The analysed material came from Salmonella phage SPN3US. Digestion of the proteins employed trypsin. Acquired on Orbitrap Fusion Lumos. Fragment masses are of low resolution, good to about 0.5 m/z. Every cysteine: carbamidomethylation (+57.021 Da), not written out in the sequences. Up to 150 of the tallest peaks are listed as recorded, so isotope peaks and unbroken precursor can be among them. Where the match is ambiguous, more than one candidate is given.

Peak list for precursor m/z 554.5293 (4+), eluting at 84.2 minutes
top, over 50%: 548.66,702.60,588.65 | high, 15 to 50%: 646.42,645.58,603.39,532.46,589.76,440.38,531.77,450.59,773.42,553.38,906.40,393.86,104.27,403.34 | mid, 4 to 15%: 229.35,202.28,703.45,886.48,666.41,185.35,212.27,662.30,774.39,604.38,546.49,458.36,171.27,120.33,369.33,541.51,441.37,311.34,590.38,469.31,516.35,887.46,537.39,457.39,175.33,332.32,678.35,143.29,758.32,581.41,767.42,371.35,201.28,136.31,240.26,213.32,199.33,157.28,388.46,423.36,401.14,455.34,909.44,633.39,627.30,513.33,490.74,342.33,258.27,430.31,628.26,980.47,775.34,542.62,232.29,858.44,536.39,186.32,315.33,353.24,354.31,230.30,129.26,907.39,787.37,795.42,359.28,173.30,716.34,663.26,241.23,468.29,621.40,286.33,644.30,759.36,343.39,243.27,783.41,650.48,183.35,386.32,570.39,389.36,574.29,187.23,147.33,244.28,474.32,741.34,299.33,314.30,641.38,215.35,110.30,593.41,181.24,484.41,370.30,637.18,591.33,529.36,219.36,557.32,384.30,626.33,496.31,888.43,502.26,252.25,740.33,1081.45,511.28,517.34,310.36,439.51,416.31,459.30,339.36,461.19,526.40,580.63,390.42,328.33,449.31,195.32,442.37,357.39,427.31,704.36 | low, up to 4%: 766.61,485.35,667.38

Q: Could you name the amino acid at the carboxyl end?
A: R, arginine.

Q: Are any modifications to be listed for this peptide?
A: No, there is none to report.

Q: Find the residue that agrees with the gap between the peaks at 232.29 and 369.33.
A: Here the gap is 137.04, a match for histidine (H) with its residue mass of 137.06.

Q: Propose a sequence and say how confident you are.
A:
1. FPNVYGIDMPTANELIAHGR (very high)

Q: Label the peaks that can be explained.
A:
y1	175.33
y2	232.29
y3	369.33
y3 2+	185.35
y4	440.38
y6	666.41
y7	795.42
y8	909.44
y9	980.47
y10 2+	541.51
y11 3+	393.86
b3	359.28
b4	458.36
b5	621.40
b6	678.35
b8	906.40
y12-H2O 2+	646.42
b5-H2O	603.39
b7-H2O	773.42
y15 3+ or y10-H2O 2+	532.46
imm. M	104.27
b4 isotope	459.30
b5-H2O isotope	604.38
y6 isotope	667.38
b8 isotope	907.39

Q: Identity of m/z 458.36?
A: mz=458.36; ion=b4; description=the first 4 residues (FPNV), charge 1+

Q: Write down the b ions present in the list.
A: b3, b4, b5, b6 and b8.

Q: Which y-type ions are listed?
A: y1, y2, y3, y4, y6, y7, y8, y9, y10 and y11.

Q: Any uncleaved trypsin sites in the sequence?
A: No missed sites.